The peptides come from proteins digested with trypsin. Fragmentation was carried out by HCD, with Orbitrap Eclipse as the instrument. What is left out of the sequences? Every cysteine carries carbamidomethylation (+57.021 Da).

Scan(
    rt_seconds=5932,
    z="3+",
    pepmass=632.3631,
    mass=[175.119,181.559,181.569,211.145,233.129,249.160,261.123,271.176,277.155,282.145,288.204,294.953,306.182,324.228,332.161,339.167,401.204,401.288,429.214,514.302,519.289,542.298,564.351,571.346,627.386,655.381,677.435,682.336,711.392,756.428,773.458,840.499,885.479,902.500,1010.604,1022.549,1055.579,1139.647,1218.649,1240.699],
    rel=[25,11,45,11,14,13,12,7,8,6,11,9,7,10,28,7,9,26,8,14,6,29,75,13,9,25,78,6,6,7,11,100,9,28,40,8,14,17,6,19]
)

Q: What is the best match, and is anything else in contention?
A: PYAPLLTEK[Acetyl]YLYLLR [firm, 99%]

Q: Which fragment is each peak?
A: 840.499: y6 | 677.435: y5 | 564.351: y4 | 1010.604: y7 | 542.298: b5 | 332.161: b3 | 401.288: y3 | 655.381: b6 | 175.119: y1 | 1240.699: y9 | 1139.647: y8 | 514.302: a5 | 233.129: a2 | 1055.579: b9 | 249.160: int YL-28 | 261.123: b2 | 773.458: y12-18^2+ | 211.145: int PL | 288.204: y2 | 324.228: int PLL | 885.479: b8 | 401.204: int TEK[Acetyl] | 627.386: a6 | 277.155: int YL | 429.214: b4 | 271.176: y2-17 | 756.428: b7 | 519.289: b9-18^2+ | 1218.649: b10

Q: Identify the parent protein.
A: Retrograde regulation protein 2 (RTG2, P32608), residues 359 to 373.